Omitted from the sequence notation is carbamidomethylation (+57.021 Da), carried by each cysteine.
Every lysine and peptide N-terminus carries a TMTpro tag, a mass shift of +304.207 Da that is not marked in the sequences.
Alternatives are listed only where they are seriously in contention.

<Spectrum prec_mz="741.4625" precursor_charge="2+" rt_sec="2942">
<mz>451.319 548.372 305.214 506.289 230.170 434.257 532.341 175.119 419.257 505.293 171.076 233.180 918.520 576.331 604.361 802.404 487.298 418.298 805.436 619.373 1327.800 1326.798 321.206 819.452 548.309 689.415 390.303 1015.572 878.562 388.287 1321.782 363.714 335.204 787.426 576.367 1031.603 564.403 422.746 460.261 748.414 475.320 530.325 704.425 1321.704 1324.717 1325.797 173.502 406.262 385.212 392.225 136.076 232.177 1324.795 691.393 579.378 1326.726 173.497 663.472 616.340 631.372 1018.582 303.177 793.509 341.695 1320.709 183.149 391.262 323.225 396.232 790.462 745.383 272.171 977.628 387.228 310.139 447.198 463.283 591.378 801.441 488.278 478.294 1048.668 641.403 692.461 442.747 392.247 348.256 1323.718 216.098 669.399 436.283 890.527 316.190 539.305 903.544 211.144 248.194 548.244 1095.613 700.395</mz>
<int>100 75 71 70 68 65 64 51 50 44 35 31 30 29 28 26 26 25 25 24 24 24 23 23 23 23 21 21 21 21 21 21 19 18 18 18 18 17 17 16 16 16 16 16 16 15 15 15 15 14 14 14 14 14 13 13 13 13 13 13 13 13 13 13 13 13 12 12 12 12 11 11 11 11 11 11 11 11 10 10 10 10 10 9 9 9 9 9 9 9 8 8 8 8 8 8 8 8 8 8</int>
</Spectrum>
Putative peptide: EAVSQVLK, probability 0.99
Monoisotopic mass: 1480.9110 Da; Bond coverage: 7 of 7; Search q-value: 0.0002; Residues the ladder does not order: none
Peak identities:
ion	m/z
cleaved tag	305.214
a1	406.262
b1	434.257
y1	451.319
b2	505.293
y2	564.403
a3	576.367
b3	604.361
y3	663.472
b4	691.393
b5-H2O	801.441
b5	819.452
y5	878.562
a6	890.527
b6	918.520
y6	977.628
b7	1031.603
y7	1048.668

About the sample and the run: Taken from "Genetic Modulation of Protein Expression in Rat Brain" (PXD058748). The biological material was derived from Rattus norvegicus. Conditions of this sample: material: whole brain. Digest: trypsin. Recorded with HCD fragmentation (instrument: Orbitrap Fusion).